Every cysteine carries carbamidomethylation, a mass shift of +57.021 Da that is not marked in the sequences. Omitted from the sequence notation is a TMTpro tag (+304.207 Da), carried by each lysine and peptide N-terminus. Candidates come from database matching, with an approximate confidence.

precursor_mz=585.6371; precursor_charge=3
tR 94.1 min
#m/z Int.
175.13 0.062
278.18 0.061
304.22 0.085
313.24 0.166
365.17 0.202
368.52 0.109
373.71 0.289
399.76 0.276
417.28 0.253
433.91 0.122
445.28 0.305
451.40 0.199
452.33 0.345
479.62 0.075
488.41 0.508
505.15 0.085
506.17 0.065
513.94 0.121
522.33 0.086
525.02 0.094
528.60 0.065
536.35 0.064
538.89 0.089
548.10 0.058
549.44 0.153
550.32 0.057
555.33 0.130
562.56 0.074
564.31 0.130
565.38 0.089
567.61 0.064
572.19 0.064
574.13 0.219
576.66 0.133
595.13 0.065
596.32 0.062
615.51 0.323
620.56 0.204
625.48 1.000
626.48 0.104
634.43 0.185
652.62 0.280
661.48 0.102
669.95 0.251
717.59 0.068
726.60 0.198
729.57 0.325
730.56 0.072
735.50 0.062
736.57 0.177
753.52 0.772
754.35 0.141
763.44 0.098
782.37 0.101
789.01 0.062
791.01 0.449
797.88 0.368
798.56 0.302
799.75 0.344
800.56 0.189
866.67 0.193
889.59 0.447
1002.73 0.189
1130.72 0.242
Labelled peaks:
ion	m/z
y1 +R	175.13
y2 +E	304.22
y3 +L	417.28
y4 +A	488.41
y5 +H	625.48
y5^2	313.24
y6 +Q	753.52
y7 +L	866.67
y7^2	433.91
y8^2 +C	513.94
y10^2 +YN	652.62
b1 +F	452.33
b2 +Y	615.51
b3 +N	729.57
b4 +C	889.59
b5 +L	1002.73
b6 +Q	1130.72
b7^2 +H	634.43
b8^2 +A	669.95
b9^2 +L	726.60
b10^2 +E	791.01
y6-18	735.50
y6-17	736.57
y6-18^2	368.52
b9-18^2	717.59
y5 M+1	626.48
b3 M+1	730.56
y6 M+1	754.35
Peptide call: FYNCLQHALER
Confidence: near certain
Formula: C72[13C]7H120N20[15N]2O21S
Theoretical neutral mass: 1753.8895 Da
Bond coverage: 10 of 10
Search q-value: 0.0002
Source protein: tRNA wybutosine-synthesizing protein 3 homolog (TYW3, Q6IPR3)
Precursor neutral mass: 1753.889 Da
Residues whose order the peaks leave open: none

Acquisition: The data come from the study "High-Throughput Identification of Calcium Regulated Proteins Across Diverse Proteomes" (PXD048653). The sample originates from Homo sapiens. Proteome integral solubility alteration (PISA) thermal stability assays were used to find proteins whose thermostability changes with calcium, across human cell lysate, yeast lysate and mouse mitochondria. In these runs, HEK293T lysates treated with EGTA, calcium, magnesium or calcium plus magnesium were heated over a 42-62 °C gradient, and the soluble fractions were TMTpro-multiplexed and fractionated. Sample details: strain: HEK293T; material: cell lysate, soluble fraction after heating; treatment: thermal gradient 42-62 °C (PISA). Cleavage enzyme: trypsin. Instrument: Orbitrap Eclipse, CID. Fragment m/z values are accurate only to about 0.5.